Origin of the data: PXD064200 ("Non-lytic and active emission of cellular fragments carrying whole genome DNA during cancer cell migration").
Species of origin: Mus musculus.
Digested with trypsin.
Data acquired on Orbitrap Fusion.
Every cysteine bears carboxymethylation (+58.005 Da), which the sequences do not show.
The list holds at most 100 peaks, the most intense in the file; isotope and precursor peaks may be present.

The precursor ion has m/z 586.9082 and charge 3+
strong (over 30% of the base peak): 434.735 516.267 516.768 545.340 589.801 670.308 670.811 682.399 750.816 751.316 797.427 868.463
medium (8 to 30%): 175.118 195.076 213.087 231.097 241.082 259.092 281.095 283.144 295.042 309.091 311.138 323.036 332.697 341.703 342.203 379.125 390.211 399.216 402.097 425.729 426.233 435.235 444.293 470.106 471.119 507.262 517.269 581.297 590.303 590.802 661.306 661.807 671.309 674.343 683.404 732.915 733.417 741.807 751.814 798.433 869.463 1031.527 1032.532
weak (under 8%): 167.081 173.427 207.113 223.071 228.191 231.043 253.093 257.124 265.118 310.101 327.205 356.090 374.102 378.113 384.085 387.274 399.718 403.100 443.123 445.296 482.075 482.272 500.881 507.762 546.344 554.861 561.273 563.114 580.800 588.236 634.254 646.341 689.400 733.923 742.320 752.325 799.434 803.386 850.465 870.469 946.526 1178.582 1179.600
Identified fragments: 175.12 y1; 231.10 a2; 241.08 b2-H2O; 253.09 int DH; 259.09 b2; 281.10 int CF-CO; 283.14 int FY-CO; 295.04 int CC-CO; 309.09 int CF; 311.14 int FY; 323.04 int CC; 332.70 y6-H2O++; 341.70 y6++; 342.20 y6++ isotope; 387.27 y3; 390.21 y7-H2O++; 399.22 y7++; 399.72 y7++ isotope; 402.10 b3-H2O; 403.10 b3-H2O isotope; 425.73 y8-H2O++; 426.23 y8-H2O++ isotope; 434.74 y8++; 435.24 y8++ isotope; 444.29 y4; 445.30 y4 isotope; 470.11 int CCF; 500.88 y12+++; 507.26 y9-H2O++; 507.76 y9-H2O++ isotope; 516.27 y9++; 516.77 y9++ isotope; 517.27 y9++ 2nd isotope; 545.34 y5; 546.34 y5 isotope; 563.11 b4-H2O; 580.80 y10-H2O++; 581.30 y10-H2O++ isotope; 589.80 y10++; 590.30 y10++ isotope; 590.80 y10++ 2nd isotope; 661.31 y11-H2O++; 661.81 y11-H2O++ isotope; 670.31 y11++; 670.81 y11++ isotope; 671.31 y11++ 2nd isotope; 682.40 y6; 683.40 y6 isotope; 741.81 y12-H2O++; 750.82 y12++; 751.32 y12++ isotope; 751.81 y12++ 2nd isotope; 797.43 y7; 798.43 y7 isotope; 799.43 y7 2nd isotope; 868.46 y8; 869.46 y8 isotope; 870.47 y8 2nd isotope; 1031.53 y9; 1032.53 y9 isotope
Peptide call: EECCFYADHTGLVR
Est. probability: 75%
Could also be: EECCFYADHTGIVR (prob. 25%)
Measured neutral mass: 1757.703 Da